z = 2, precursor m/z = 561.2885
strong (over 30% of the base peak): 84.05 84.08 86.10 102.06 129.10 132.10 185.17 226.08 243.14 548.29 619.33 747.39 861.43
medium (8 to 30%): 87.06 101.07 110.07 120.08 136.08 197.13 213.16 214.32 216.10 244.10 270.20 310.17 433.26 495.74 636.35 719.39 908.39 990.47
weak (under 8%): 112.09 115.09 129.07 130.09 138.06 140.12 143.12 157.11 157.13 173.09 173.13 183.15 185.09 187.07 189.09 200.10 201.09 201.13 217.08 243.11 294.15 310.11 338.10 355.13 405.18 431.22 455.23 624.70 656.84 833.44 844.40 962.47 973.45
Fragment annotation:
- Imm-E-H2O, 84.05
- Imm-L/I, 86.10
- Imm-N, 87.06
- Imm-Q, 101.07
- Imm-E, 102.06
- Imm-R-NH3, 112.09
- y1, 132.10
- Imm-Y, 136.08
- int DA, 187.07
- int AQ, 200.10
- int NE-CO, 216.10
- int NE-H2O, 226.08
- int QN, 243.11
- y2-H2O, 243.14
- int NE, 244.10
- b2, 270.20
- b5^2, 310.17
- b7^2, 431.22
- b3, 433.26
- b8^2, 495.74
- b4, 548.29
- b5, 619.33
- a6, 719.39
- b6, 747.39
- a7, 833.44
- b7-NH3, 844.40
- b7, 861.43
- a8, 962.47
- b8-NH3, 973.45
- b8, 990.47
Ranking:
- RIYDAQNEL	confident
Precursor mass error: +9.9 ppm
Matched intensity: 64%
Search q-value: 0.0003
Taxon: Homo sapiens
Stretches of unproven order: R1-I2

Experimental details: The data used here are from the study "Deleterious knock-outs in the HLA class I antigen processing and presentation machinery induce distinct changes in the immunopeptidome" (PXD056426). The sample was taken from Homo sapiens. Sample details: strain: HAP1; material: cultured cells; extract: HLA class I immunopeptides (W6/32 immunoprecipitation). Keep in mind that nobody digested this sample with a protease before measuring it. MS/MS on Q Exactive HF, fragmentation by HCD.